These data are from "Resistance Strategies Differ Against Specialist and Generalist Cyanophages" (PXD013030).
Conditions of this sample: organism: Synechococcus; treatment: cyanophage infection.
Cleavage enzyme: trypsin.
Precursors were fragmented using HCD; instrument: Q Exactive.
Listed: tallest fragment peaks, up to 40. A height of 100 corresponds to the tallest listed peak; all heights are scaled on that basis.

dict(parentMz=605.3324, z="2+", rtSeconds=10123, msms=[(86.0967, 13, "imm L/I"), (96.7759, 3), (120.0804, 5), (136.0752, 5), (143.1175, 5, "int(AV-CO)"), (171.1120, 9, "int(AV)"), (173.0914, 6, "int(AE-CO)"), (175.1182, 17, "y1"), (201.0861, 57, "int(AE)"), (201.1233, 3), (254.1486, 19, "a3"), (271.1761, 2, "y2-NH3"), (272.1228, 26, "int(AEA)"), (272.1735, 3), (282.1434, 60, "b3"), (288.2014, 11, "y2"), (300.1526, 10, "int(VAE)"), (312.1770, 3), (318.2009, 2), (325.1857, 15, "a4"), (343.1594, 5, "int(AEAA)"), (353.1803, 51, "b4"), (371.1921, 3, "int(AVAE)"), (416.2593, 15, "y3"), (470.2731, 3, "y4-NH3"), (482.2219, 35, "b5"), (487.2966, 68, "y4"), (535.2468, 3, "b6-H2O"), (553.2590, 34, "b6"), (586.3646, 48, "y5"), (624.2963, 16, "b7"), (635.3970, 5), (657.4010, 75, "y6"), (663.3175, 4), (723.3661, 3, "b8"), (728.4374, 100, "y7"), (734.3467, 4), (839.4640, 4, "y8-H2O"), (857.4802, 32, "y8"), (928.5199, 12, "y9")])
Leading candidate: [Gln->pyro-Glu]-QAVAEAAVAQIR (0.99)
Modifications: cyclisation to pyroglutamate on the N-terminus
Formula: C52H88N16O17
Calculated monoisotopic mass: 1208.6513 Da
Mass error: -0.9 ppm
Neutral mass: 1208.650 Da
Order not fixed by the main ion series: Q1-V3